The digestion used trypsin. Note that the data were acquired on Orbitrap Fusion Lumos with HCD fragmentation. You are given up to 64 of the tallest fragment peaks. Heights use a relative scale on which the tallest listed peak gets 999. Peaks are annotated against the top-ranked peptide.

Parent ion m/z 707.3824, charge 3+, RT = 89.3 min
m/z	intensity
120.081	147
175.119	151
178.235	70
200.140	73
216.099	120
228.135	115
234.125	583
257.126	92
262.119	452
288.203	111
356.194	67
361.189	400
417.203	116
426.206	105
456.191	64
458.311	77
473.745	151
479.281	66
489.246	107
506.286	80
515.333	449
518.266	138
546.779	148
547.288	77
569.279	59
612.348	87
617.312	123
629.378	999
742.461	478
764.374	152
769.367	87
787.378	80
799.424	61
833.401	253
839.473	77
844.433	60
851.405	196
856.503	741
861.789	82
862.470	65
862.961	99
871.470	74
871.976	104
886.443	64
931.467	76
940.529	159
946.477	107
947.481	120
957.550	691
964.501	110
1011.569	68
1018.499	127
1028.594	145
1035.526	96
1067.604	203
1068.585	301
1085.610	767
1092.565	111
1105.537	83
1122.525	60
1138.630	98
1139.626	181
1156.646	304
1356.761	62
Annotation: 175.119: y1 +R; 288.203: y2 +L; 458.311: y4 +GL; 515.333: y5 +G; 629.378: y6 +N; 742.461: y7 +L; 856.503: y8 +N; 957.550: y9 +T; 479.281: y9^2; 1028.594: y10 +A; 1085.610: y11 +G; 1156.646: y12 +A; 1356.761: y14 +SL; 262.119: b2 +NF; 361.189: b3 +V; 489.246: b4 +Q; 617.312: b5 +Q; 764.374: b6 +F; 851.405: b7 +S; 964.501: b8 +L; 1035.526: b9 +A; 1092.565: b10 +G; 612.348: y6-17; 839.473: y8-17; 940.529: y9-17; 1011.569: y10-17; 506.286: y10-17^2; 1067.604: y11-18; 1068.585: y11-17; 1138.630: y12-18; 1139.626: y12-17; 871.470: y17-18^2; 871.976: y17-17^2; 833.401: b7-18; 946.477: b8-18; 947.481: b8-17; 1018.499: b9-17; 234.125: a2; 200.140: int VQ-28; 216.099: int TN; 228.135: int VQ; 257.126: int QQ; 356.194: int VQQ; 120.081: immonium F
Proposed peptide: NFVQQFSLAGATNLNGGLLR
ID confidence: 0.99
Other possibilities: none in contention
Modified residues: none | Elemental formula: C94H150N28O28 | Monoisotopic mass: 2119.1174 Da | Share of listed intensity explained: 85% | Bonds covered: 17 of 19 | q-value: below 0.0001 | Neutral mass: 2119.125 Da | Stretches of unproven order: N1-F2, G17-L18
Probably co-isolated: HTFSGVASVESSSGEAFHVGK (3+, m/z 707.34): 787.378: b8; 844.433: y8; 886.443: b9; 931.467: y9; 1105.537: y11